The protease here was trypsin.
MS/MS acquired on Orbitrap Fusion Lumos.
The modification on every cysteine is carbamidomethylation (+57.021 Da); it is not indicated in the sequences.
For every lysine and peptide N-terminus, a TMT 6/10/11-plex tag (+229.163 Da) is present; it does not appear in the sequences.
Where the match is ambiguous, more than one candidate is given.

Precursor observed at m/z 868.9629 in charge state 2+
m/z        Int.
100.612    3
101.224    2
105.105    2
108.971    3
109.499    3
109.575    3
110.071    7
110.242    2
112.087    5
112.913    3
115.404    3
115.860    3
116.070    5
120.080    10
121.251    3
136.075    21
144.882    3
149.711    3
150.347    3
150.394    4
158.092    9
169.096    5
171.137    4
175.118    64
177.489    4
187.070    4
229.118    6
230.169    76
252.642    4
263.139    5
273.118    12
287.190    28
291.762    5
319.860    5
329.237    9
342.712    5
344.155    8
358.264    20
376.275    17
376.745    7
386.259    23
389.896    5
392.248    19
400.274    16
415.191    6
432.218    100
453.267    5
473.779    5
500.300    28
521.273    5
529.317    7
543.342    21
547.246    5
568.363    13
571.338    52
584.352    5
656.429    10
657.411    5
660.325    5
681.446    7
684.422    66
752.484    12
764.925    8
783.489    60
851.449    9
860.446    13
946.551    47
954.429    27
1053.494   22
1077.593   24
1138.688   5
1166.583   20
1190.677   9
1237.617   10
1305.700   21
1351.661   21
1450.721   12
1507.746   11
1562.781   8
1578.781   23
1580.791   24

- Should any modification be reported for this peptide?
  Modifications to report: none.

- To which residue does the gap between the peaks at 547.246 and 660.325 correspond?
  The spacing comes out at 113.079. That corresponds to leucine or isoleucine (L/I), residue mass 113.084.

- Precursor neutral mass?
  M = (m/z − 1.00728) × 2 = 1735.911 Da.

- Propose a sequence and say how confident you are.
  GVNAIVYMIDAADR (prob. 0.99)

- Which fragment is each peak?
  175.118	y1
432.218	y4
547.246	y5
660.325	y6
954.429	y8
1053.494	y9
1166.583	y10
1237.617	y11
1351.661	y12
1450.721	y13
287.190	b1
386.259	b2
500.300	b3
571.338	b4
684.422	b5
783.489	b6
946.551	b7
1077.593	b8
1190.677	b9
1305.700	b10
158.092	y1-17
273.118	y2-17
344.155	y3-17
415.191	y4-17
358.264	a2
543.342	a4
656.429	a5
860.446	precursor-17^2
187.070	int DA
229.118	int ID
263.139	int VY
112.087	imm(R-17)
136.075	imm(Y)
230.169	cleaved tag

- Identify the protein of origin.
  ADP-ribosylation factor-like protein 8B (ARL8B, A0ABI7W4C8), residues 88 to 101.

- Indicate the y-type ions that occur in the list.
  y1, y4, y5, y6, y8, y9, y10, y11, y12 and y13.

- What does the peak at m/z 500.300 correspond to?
  Ion: b3. m/z: 500.300. Corresponds to the first 3 residues (GVN), charge 1+.